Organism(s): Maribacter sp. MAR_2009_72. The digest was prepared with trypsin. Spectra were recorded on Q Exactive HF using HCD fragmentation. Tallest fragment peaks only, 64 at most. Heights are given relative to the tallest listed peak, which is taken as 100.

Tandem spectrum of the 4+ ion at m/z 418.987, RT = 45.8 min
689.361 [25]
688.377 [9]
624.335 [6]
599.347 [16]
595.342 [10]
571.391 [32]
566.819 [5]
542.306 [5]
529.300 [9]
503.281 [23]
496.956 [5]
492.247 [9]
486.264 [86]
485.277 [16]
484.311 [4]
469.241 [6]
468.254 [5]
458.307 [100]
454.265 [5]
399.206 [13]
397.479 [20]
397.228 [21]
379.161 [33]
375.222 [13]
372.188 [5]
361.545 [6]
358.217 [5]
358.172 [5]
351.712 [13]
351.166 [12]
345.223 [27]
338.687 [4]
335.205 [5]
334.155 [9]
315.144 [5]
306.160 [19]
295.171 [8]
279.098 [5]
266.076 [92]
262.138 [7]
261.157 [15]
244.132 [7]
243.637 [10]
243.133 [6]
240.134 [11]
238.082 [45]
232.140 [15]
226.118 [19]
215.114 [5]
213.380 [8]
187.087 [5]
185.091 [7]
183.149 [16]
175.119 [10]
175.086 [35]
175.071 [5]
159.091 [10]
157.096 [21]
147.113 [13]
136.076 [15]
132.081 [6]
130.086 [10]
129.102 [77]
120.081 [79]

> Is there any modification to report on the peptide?
The answer is no.

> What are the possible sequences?
SPLKDYLEKLPQNK
Probability: 99%

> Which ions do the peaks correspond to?
129.102 is y1-H2O | 130.086 is y1-NH3 | 136.076 is imm Y | 147.113 is y1 | 157.096 is a2 | 185.091 is b2 | 243.637 is y4++ | 244.132 is y2-NH3 | 261.157 is y2 | 372.188 is y3-NH3 | 397.228 is y13++++ | 397.479 is y13++++ isotope | 454.265 is internal PLKD | 468.254 is y4-H2O | 469.241 is y4-NH3 | 484.311 is internal LEKL | 486.264 is y4 | 496.956 is y12+++ | 529.300 is y13+++ | 566.819 is y9++ | 599.347 is y5 | 624.335 is y10++ | 688.377 is y11++